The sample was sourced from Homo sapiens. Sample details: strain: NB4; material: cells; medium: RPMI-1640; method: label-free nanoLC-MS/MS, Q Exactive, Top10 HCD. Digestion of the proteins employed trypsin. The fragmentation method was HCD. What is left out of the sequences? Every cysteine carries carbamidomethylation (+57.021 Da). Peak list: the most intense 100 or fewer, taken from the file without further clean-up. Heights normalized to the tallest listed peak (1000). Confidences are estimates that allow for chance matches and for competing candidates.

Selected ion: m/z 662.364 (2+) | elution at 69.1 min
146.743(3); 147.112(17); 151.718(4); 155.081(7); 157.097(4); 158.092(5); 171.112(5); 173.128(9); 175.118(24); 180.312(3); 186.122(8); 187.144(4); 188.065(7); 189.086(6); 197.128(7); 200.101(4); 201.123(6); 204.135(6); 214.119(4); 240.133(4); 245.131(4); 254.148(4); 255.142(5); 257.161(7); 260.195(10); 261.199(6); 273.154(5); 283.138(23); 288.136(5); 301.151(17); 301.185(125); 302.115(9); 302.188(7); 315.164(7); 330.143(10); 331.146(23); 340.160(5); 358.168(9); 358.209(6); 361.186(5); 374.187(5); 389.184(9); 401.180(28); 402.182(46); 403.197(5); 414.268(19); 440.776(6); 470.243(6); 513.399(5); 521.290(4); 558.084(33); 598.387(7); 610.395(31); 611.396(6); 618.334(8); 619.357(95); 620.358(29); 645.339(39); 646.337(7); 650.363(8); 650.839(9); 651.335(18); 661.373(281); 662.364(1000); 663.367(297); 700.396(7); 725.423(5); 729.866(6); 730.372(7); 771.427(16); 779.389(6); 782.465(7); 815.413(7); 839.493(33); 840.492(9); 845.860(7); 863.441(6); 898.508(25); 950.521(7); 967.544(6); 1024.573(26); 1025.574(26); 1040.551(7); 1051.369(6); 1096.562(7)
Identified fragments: 147.11 -> y1; 186.12 -> y2-18; 204.14 -> y2; 301.19 -> y3; 302.19 -> y3 isotope; 358.17 -> int QGTA; 414.27 -> y4; 610.40 -> y6; 611.40 -> y6 isotope; 662.36 -> precursor(2+); 782.47 -> y8; 839.49 -> y9; 840.49 -> y9 isotope; 950.52 -> y10-17; 967.54 -> y10; 1024.57 -> y11; 1025.57 -> y11 isotope
Shortlist:
- [+42.0106]-GSLGQGTAPVLPGK (90%)
Elemental formula: C58H98N16O19
Intensity explained: 51%
Bonds covered: 9 of 13
Residues the ladder does not order: G1-L3, T7-A8, P9-V10